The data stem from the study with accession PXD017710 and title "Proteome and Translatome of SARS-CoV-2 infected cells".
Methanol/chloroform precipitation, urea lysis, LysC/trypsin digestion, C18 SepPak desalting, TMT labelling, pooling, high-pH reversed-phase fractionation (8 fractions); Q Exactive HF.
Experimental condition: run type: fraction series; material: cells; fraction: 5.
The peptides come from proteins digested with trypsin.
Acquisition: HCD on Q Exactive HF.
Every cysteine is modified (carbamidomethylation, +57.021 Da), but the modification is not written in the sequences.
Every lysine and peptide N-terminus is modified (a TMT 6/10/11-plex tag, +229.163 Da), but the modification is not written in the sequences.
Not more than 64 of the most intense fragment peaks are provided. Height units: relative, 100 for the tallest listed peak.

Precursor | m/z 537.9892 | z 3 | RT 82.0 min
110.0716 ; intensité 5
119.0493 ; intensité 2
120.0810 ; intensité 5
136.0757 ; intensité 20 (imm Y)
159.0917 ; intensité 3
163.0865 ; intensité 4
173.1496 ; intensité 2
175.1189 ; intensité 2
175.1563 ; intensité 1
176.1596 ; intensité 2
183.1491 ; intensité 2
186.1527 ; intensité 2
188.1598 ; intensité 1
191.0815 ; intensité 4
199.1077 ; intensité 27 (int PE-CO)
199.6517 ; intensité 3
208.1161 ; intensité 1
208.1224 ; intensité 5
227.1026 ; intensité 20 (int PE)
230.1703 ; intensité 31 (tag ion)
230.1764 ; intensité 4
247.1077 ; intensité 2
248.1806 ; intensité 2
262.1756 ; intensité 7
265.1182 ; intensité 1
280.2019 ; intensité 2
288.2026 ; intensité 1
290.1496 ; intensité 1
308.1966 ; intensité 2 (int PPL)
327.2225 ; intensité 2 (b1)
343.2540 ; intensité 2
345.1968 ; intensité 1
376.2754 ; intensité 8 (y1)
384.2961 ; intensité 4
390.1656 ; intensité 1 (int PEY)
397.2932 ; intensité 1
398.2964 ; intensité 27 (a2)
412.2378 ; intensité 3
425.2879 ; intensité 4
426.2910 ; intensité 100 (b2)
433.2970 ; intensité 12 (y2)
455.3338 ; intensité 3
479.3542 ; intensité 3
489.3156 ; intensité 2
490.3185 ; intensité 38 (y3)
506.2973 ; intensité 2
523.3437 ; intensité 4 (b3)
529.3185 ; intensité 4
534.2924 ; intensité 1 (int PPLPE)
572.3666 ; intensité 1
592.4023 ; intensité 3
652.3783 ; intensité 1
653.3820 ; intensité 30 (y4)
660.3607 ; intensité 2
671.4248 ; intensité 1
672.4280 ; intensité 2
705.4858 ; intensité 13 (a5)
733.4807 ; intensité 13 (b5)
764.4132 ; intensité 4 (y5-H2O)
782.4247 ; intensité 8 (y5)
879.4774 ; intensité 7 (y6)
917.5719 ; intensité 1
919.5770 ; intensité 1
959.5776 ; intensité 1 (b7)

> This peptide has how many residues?
It has 11 residues.

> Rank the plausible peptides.
PVPPLPEYGGK
Conf.: 0.99
Other contenders: none in contention